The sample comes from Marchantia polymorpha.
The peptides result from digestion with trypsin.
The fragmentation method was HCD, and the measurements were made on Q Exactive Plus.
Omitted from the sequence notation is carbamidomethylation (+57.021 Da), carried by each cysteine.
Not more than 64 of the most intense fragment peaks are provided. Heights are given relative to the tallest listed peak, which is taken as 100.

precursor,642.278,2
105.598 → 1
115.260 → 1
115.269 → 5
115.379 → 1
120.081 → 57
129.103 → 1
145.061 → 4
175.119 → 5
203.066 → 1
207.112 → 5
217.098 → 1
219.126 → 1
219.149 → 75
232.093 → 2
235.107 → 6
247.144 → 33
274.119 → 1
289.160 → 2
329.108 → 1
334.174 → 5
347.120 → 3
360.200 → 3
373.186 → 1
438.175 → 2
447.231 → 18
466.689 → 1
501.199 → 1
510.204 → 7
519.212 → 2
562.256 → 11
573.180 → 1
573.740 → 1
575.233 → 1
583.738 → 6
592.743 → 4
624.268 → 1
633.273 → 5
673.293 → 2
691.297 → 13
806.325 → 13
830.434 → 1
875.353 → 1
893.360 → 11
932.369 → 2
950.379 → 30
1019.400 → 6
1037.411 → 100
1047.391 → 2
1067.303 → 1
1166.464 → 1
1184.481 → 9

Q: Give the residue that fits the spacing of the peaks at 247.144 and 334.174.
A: They sit 87.030 apart, and that matches serine (S) (residue mass 87.032).

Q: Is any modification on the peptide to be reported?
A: Negative.

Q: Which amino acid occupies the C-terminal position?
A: Arginine, symbol R.

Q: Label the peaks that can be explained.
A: 120.081 [imm. F], 145.061 [SG internal], 175.119 [y1], 203.066 [SD internal], 207.112 [FS-CO internal], 217.098 [FS-H2O internal], 219.149 [a2], 232.093 [SGS internal], 235.107 [FS internal], 247.144 [b2], 289.160 [y2], 334.174 [b3], 347.120 [SGSD internal], 360.200 [y3], 373.186 [b4-H2O], 438.175 [y8-H2O++], 447.231 [y4], 466.689 [y9-H2O++], 510.204 [y10-H2O++], 519.212 [y10++], 562.256 [y5], 583.738 [y11-H2O++], 592.743 [y11++], 633.273 [prec-H2O++], 673.293 [y6-H2O], 691.297 [y6], 806.325 [y7], 875.353 [y8-H2O], 893.360 [y8], 932.369 [y9-H2O], 950.379 [y9], 1019.400 [y10-H2O], 1037.411 [y10], 1166.464 [y11-H2O], 1184.481 [y11]

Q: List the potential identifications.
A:
1) VFSGSDEDSANR (confidence 0.99)

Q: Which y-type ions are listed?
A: y1, y2, y3, y4, y5, y6, y7, y8, y9, y10 and y11.